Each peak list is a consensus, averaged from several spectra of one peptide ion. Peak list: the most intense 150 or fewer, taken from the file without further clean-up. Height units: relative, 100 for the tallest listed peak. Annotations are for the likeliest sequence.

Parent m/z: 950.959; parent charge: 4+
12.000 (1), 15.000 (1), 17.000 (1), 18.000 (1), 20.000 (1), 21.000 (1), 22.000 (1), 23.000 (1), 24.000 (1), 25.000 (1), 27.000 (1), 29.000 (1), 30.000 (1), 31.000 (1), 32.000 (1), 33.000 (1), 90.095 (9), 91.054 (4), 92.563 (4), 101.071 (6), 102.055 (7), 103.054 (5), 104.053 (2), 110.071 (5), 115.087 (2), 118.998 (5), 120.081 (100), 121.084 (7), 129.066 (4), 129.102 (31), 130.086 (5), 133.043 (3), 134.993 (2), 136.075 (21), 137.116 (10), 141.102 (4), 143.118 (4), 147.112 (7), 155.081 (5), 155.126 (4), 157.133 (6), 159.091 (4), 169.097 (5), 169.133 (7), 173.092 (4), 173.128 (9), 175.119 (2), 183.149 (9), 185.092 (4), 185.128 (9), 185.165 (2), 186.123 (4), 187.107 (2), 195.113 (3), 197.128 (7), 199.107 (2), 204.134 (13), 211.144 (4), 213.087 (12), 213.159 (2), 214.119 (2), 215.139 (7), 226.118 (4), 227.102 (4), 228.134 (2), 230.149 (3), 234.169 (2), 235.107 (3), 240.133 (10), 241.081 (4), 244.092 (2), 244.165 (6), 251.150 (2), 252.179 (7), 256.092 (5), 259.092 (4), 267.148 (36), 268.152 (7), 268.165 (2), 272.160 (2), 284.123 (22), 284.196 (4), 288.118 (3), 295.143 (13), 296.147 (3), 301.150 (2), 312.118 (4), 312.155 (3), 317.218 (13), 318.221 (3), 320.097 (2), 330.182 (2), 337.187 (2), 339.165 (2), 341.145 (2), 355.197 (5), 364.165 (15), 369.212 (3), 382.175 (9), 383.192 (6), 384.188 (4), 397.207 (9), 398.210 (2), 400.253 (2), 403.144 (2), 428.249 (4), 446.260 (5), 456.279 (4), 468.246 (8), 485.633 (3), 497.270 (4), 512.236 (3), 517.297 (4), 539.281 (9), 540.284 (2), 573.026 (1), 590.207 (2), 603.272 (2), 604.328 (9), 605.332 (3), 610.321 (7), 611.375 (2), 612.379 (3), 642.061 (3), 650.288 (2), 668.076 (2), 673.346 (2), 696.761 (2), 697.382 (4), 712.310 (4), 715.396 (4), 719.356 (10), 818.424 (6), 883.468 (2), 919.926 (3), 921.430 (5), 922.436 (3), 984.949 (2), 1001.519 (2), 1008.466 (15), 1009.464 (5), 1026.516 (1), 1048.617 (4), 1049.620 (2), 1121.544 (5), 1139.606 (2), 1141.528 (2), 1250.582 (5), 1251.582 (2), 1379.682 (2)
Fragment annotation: {"147.112": "y1 +K", "204.134": "y2 +G", "317.218": "y3 +L", "446.260": "y4 +E", "517.297": "y5 +A", "604.328": "y6 +S", "719.356": "y7 +D", "818.424": "y8 +V", "921.430": "y9 +C", "1008.466": "y10 +S", "1121.544": "y11 +I", "1250.582": "y12 +E", "919.926": "y17^2+", "295.143": "b2 +FF", "382.175": "b3 +S", "129.102": "y1-H2O", "130.086": "y1-NH3", "186.123": "y2-H2O", "187.107": "y2-NH3", "428.249": "y4-H2O", "364.165": "b3-H2O", "267.148": "a2", "157.133": "internal AI-CO", "183.149": "internal LP-CO", "185.092": "internal PD-CO", "185.128": "internal AI", "211.144": "internal LP", "213.087": "internal PD", "230.149": "internal TK", "235.107": "internal FS", "241.081": "internal EE-H2O", "259.092": "internal EE", "284.123": "internal PDA", "288.118": "internal SAE", "383.192": "internal PDAV", "397.207": "internal LPDA", "400.253": "internal GTKL", "403.144": "internal DSAE", "512.236": "internal PDAVE", "102.055": "imm(E)", "104.053": "imm(M)", "120.081": "imm(F)", "121.084": "imm(F) 13C", "268.152": "a2 13C", "296.147": "b2 13C", "318.221": "y3 13C", "398.210": "internal LPDA 13C", "605.332": "y6 13C", "922.436": "y9 13C", "1009.464": "y10 13C", "1251.582": "y12 13C"}
Assignment: FFSIDGTKLPDAVEEAIEAEMEKEISCVDSAELGK
Match confidence: 90%
PTMs: none
Elemental formula: C165H262N38O60S2
Calculated mass: 3799.8060 Da
Matched intensity: 59%
Bonds covered: 15 of 34
From protein: Phosphoglucosamine mutase (glmM, P31120)
Protein's organism: Escherichia coli
Residues the ladder does not order: I4-E18, A19-K23

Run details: The sample under study is from Escherichia coli. Spectra were acquired by HCD fragmentation.